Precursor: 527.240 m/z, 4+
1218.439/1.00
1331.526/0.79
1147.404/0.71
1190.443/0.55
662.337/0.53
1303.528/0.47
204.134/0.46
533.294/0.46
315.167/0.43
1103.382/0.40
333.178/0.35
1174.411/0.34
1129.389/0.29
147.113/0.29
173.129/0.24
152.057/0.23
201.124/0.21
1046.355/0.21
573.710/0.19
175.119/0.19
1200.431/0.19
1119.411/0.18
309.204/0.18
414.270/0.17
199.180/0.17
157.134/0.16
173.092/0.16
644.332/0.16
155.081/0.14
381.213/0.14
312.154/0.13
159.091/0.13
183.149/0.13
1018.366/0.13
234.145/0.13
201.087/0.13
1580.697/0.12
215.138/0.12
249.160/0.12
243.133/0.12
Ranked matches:
1) GAGAYIC[Carbamidomethyl]GEETALIESIEGK plus a calcium ion in place of two protons (+37.947 Da), site not determined, probability 40%
Observed mass: 2104.931 Da
Peak identities:
y1 147.113
int. TA-H2O 155.081
int. TA 173.092
int. SI-CO 173.129
int. SI 201.124
y2 204.134
int. IE-CO 215.138
int. IE 243.133
y3-H2O 315.167
y3 333.178
y5 533.294
y6 662.337
a10 1018.366
b10 1046.355
a11 1119.411
b11-H2O 1129.389
b11 1147.404
a12 1190.443
b12-H2O 1200.431
b12 1218.439
a13 1303.528
b13 1331.526

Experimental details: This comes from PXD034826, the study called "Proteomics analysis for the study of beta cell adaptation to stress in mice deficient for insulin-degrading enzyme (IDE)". Species sampled: Mus musculus. The sample: strain: NOD; material: pancreatic islets. Digest: trypsin. The peptides were measured on timsTOF. These are deconvoluted peaks, so an ion of higher charge, the precursor included, can appear at its 1+ m/z.